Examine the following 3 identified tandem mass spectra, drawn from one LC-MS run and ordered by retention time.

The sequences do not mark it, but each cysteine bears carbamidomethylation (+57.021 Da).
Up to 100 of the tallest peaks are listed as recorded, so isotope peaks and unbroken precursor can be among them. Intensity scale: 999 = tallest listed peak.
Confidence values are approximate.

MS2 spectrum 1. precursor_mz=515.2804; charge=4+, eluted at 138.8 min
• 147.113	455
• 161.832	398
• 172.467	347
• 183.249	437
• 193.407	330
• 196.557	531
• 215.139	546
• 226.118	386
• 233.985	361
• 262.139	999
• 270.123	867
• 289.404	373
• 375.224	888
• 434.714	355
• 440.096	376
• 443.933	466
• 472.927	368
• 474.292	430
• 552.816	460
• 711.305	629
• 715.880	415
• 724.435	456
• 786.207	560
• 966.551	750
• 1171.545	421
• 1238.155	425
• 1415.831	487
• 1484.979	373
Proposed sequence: QWIEGDLLHLEIHVLDK
Match confidence: 90%
Share of listed intensity explained: 37%
Source protein: Cellular retinoic acid-binding protein 1 (RBP2, A0A185NW17)
Position in protein: 109-125
Species: Sparus aurata
Matched peaks: 262.139 [y2+] | 375.224 [y3+] | 966.551 [y8+] | 711.305 [b6-H2O+] | 443.933 [y11+++] | 724.435 [y6+] | 147.113 [y1+] | 474.292 [y4+]

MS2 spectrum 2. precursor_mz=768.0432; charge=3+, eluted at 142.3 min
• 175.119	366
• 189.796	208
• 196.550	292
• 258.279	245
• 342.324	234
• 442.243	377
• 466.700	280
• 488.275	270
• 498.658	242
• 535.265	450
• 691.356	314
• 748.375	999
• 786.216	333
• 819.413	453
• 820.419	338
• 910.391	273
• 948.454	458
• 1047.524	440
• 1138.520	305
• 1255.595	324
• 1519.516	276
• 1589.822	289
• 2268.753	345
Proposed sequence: VQGTGPDWVDTVVEAGGVLCSR
Match confidence: 90%
Share of listed intensity explained: 55%
Source protein: Pyruvate kinase (PKLR, A0A671X2R5)
Position in protein: 234-255
Species: Sparus aurata
Matched peaks: 748.375 [y7+] | 948.454 [y9+] | 819.413 [y8+] | 535.265 [y4+] | 1047.524 [y10+] | 175.119 [y1+] | 820.419 [y8+ isotope] | 1255.595 [b12+] | 691.356 [y6+] | 1138.520 [b11-H2O+]

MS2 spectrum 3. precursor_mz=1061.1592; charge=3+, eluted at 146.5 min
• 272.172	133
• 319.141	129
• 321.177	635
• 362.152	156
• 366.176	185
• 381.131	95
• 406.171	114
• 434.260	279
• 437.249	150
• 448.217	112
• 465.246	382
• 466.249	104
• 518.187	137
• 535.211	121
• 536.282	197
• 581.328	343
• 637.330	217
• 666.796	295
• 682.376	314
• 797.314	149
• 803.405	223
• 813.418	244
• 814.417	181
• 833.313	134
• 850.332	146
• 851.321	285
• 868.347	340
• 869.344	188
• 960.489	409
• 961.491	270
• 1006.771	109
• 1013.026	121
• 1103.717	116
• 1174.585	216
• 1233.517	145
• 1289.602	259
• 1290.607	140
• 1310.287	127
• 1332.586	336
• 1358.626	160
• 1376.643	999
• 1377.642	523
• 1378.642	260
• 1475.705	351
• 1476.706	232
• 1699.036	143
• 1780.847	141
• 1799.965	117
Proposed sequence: FGNSEFDAPGPNVATTTVSDDVFMTFISSK
Match confidence: 99%
Share of listed intensity explained: 79%
Source protein: Eukaryotic translation initiation factor 3 subunit G (EIF3G, A0A671WZM3)
Position in protein: 60-89
Species: Sparus aurata
Matched peaks: 1376.643 [y12+] | 321.177 [y3+] | 1377.642 [y12+ isotope] | 960.489 [y8+] | 465.246 [int(PGPNV)] | 1475.705 [y13+] | 581.328 [y5+] | 868.347 [b8+] | 1332.586 [b13+] | 682.376 [y6+] | 851.321 [b8-NH3+] | 434.260 [y4+] | 961.491 [y8+ isotope] | 1378.642 [y12+ 2nd isotope] | 1289.602 [y11+] | 813.418 [y7+] | 1476.706 [y13+ isotope] | 1174.585 [y10+] | 536.282 [int(PGPNVA)] | 869.344 [b8+ isotope] | 366.176 [int(PGPN)] | 814.417 [y7+ isotope] | 1358.626 [y12-H2O+] | 797.314 [b7+] | 850.332 [b8-H2O+] | 1233.517 [b12+] | 1290.607 [y11+ isotope] | 518.187 [b5-NH3+] | 319.141 [b3+] | 535.211 [b5+] | 406.171 [b4+] | 466.249 [int(PGPNV) isotope]

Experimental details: The specimen is from Sparus aurata. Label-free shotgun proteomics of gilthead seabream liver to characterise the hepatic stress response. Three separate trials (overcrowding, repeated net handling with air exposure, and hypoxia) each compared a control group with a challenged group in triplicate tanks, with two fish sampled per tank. Experimental condition: material: liver; trial: overcrowding; time: 54 days. Digest: trypsin. Instrument | Q Exactive.